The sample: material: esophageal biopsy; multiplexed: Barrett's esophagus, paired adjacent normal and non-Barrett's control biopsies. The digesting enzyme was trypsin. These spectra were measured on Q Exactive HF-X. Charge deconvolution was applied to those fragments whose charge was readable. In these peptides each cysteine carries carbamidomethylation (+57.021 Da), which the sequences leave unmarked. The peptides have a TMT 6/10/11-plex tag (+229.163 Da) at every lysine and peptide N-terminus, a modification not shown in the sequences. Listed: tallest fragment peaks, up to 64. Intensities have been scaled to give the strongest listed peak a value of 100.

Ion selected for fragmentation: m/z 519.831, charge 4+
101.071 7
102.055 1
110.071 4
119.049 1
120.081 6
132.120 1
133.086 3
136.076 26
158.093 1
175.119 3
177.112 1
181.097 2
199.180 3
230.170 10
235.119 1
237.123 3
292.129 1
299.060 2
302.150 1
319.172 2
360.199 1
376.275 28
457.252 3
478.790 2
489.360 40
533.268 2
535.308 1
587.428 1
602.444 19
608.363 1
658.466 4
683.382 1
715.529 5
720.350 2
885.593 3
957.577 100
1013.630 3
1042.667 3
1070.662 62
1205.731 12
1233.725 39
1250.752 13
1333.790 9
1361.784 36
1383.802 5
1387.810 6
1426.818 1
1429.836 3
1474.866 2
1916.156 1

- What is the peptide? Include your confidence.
  KAPSDLYQIILK
Posterior probability: 0.99

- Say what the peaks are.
  y1 = 376.275, y2 = 489.360, y3 = 602.444, y4 = 715.529, b1 = 587.428, b2 = 658.466, b5 = 957.577, b6 = 1070.662, b7 = 1233.725, b8 = 1361.784, b9 = 1474.866, b7-H2O 2+ = 608.363, a6 = 1042.667, a7 = 1205.731, a8 = 1333.790, internal-YQ = 292.129, immonium Q = 101.071, immonium Y = 136.076, whole tag = 230.170

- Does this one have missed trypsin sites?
  1, located after K1.

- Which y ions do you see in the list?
  y1, y2, y3 and y4.

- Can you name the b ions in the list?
  b1, b2, b5, b6, b7, b8 and b9.